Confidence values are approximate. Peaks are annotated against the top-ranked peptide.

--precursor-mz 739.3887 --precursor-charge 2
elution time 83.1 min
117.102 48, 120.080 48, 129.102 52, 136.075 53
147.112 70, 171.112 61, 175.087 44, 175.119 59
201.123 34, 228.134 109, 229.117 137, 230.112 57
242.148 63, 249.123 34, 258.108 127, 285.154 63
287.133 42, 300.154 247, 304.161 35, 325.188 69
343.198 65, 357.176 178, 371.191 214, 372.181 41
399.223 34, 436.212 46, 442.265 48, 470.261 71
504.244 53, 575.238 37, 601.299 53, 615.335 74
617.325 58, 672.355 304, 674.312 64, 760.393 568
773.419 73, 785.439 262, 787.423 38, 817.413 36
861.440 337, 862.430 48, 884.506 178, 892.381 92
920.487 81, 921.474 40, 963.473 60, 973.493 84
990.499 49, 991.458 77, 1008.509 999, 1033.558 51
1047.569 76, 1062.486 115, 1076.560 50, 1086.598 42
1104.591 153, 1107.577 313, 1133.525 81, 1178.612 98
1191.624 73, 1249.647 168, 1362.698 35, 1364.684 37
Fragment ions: 175.12 -> y1 | 436.21 -> y4 | 760.39 -> y7 | 861.44 -> y8 | 1008.51 -> y9 | 1107.58 -> y10 | 1178.61 -> y11 | 1249.65 -> y12 | 1364.68 -> y13 | 229.12 -> b2 | 300.15 -> b3 | 371.19 -> b4 | 470.26 -> b5 | 617.33 -> b6 | 990.50 -> y9-H2O | 201.12 -> a2 | 343.20 -> a4 | 442.27 -> a5 | 228.13 -> int QV | 242.15 -> int AAV | 249.12 -> int FT | 258.11 -> int DAA | 325.19 -> int PQV | 357.18 -> int DAAV | 120.08 -> immonium F
Likeliest peptide: IDAAVFTPQVSSSR
Match confidence: 99%
Modifications: none
Precursor error: +3.8 ppm
Backbone bonds with an ion: 9 of 13
Protein match: Arc family transcriptional regulator (RL3951, Q1MC90)
Location: 122-135
Neutral mass: 1476.763 Da
Likely also present: LGNSGYVLGPELEK, 2+, precursor 738.40. Ions: 147.11 -> y1 | 171.11 -> b2 | 285.15 -> b3 | 615.34 -> y5 | 672.36 -> y6 | 785.44 -> y7 | 884.51 -> y8 | 1047.57 -> y9 | 1104.59 -> y10 | 1191.62 -> y11

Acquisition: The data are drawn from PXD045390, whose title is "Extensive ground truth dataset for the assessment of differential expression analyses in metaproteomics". Proteins were cut into peptides with trypsin. MS instrument: Orbitrap Exploris 480 | fragmentation: HCD.